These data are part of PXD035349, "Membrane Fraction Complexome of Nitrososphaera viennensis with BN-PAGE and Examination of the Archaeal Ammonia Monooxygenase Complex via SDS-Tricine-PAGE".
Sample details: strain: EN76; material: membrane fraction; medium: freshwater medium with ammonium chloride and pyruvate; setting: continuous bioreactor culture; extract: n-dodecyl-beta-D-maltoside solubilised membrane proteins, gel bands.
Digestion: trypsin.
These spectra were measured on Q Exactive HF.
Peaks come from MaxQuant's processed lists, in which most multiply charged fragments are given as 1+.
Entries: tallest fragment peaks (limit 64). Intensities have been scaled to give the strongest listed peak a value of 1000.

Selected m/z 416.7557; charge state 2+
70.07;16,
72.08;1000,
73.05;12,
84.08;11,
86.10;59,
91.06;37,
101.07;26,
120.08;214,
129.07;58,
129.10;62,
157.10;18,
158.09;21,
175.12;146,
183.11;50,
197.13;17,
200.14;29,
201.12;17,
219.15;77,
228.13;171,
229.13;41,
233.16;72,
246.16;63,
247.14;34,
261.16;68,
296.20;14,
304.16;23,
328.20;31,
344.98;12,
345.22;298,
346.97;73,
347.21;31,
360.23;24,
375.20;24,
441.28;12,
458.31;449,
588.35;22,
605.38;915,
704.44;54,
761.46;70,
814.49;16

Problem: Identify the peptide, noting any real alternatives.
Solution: AGVFLVAR
Estimated probability: 99%

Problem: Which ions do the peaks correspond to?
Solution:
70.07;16 [none],
72.08;1000 [imm V],
73.05;12 [none],
84.08;11 [none],
86.10;59 [imm L/I],
91.06;37 [none],
101.07;26 [a2],
120.08;214 [imm F],
129.07;58 [b2],
129.10;62 [internal GV-28],
157.10;18 [internal GV],
158.09;21 [y1-17],
175.12;146 [y1],
183.11;50 [none],
197.13;17 [none],
200.14;29 [a3],
201.12;17 [none],
219.15;77 [internal VF-28],
228.13;171 [b3],
229.13;41 [y2-17],
233.16;72 [internal FL-28],
246.16;63 [y2],
247.14;34 [internal VF],
261.16;68 [internal FL],
296.20;14 [none],
304.16;23 [internal GVF],
328.20;31 [y3-17],
344.98;12 [none],
345.22;298 [y3],
346.97;73 [none],
347.21;31 [a4],
360.23;24 [internal VFL],
375.20;24 [b4],
441.28;12 [y4-17],
458.31;449 [y4],
588.35;22 [y5-17],
605.38;915 [y5],
704.44;54 [y6],
761.46;70 [y7],
814.49;16 [none]

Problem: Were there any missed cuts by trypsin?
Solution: No site was missed.

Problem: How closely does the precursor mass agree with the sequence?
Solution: The error is +0.2 ppm, given a calculated m/z of 416.7556.

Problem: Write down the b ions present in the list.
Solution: b2, b3 and b4.